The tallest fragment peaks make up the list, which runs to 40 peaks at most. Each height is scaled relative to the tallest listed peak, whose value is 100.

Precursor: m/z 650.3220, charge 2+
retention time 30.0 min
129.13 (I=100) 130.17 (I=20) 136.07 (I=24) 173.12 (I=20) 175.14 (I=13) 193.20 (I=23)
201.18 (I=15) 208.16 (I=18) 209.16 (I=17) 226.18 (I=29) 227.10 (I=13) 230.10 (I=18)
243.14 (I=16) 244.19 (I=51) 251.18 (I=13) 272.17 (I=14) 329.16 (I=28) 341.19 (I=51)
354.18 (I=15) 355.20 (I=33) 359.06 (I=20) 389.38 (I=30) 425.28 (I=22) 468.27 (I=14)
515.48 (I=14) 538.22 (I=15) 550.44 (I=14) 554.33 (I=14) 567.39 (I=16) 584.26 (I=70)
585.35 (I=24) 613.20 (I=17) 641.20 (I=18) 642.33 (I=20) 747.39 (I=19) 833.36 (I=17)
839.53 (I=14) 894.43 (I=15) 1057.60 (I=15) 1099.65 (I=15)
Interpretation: KNYFYPDQPK, probability 99%
Chemical formula: C62H86N14O17 | Calculated mass: 1298.6295 Da | Share of listed intensity explained: 49% | Bonds covered: 5 of 9 | From protein: Aspartyl/glutamyl-tRNA(Asn/Gln) amidotransferase subunit B (gatB, A0QUX1) | Residues: 95-104 | Species: Mycolicibacterium smegmatis | Order not fixed by the main ion series: K1-N2, P6-Q8, P9-K10
Peak assignments: {"y1-H2O": 129.13, "y5": 584.26, "y2": 244.19, "y3-NH3": 355.20, "b3-NH3": 389.38, "b2-NH3 or y2-H2O": 226.18, "y5 isotope": 585.35, "immonium Y": 136.07, "y6": 747.39, "prec-H2O++": 641.20, "b2": 243.14, "y8": 1057.60, "y7": 894.43, "y3-H2O": 354.18}

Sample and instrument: Biological source: Mycolicibacterium smegmatis. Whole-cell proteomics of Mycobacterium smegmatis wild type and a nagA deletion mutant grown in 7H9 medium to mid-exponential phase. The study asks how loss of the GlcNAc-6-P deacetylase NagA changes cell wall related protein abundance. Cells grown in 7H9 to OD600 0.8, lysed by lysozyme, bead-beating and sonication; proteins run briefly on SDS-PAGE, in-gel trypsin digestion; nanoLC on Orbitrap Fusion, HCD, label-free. The proteins underwent trypsin digestion. What were the spectra measured on? Orbitrap Fusion. Fragment m/z values are accurate only to about 0.5.